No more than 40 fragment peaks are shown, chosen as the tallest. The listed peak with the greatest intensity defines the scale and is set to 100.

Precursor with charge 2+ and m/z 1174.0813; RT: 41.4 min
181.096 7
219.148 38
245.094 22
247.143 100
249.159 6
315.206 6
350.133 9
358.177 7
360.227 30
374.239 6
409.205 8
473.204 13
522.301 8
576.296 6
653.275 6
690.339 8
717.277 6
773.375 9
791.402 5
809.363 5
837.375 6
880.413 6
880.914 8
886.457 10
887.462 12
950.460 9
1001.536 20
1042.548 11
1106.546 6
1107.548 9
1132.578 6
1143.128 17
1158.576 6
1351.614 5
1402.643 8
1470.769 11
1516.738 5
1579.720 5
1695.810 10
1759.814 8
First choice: GYEVVGTGNPIQMPIGPDVYGR(+28.03)
Conf.: 35%
Precursor neutral mass: 2346.148 Da
Peak annotations: 522.301 -> y4, 791.402 -> y7, 1001.536 -> y9, 1132.578 -> y10, 1470.769 -> y13, 350.133 -> b3, 887.462 -> y8-NH3

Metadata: Sample from Flavobacterium johnsoniae UW101. Conditions of this sample: strain: UW101; material: soluble fraction; extract: SDS-PAGE gel bands, trypsin digest. Digestion was done with trypsin. Acquisition instrument: Orbitrap Fusion Lumos.